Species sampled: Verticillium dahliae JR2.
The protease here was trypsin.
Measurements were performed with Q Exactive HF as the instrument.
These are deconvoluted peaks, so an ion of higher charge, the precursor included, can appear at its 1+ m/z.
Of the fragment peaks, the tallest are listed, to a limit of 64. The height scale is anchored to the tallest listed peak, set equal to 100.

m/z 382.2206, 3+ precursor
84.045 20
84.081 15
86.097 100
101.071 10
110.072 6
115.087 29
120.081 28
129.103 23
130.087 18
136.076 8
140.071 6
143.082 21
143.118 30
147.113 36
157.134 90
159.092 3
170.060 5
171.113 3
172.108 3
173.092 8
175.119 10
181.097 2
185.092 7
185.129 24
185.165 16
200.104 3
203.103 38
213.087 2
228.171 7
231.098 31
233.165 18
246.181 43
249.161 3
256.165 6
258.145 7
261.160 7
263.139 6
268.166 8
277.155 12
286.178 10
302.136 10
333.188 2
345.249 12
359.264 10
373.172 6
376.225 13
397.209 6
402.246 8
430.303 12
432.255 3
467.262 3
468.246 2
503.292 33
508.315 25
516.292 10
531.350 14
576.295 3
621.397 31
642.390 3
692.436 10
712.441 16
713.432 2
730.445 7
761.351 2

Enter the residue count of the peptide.
Length: 11 residues.

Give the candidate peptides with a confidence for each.
- AITEAQTAIVK	probable, 90%

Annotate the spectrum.
147.113 y1, 246.181 y2, 359.264 y3, 430.303 y4, 531.350 y5, 730.445 y7, 185.129 b2, 286.178 b3, 129.103 y1-H2O, 130.087 y1-NH3, 228.171 y2-H2O, 712.441 y7-H2O, 268.166 b3-H2O, 397.209 b4-H2O, 468.246 b5-H2O, 157.134 a2, 172.108 internal AQ-CO, 173.092 internal TA, 200.104 internal AQ, 203.103 internal TE-CO, 213.087 internal TE-H2O, 231.098 internal TE, 302.136 internal TEA, 84.045 immonium E-H2O, 84.081 immonium K-NH3, 86.097 immonium L/I, 101.071 immonium Q

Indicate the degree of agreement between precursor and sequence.
Theoretical m/z 382.2239; mass error -8.7 ppm.

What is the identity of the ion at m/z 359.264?
Assignment for m/z 359.264: y3, i.e. the last 3 residues (IVK), charge 1+.

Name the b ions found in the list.
b2 and b3.

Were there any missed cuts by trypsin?
No site was missed.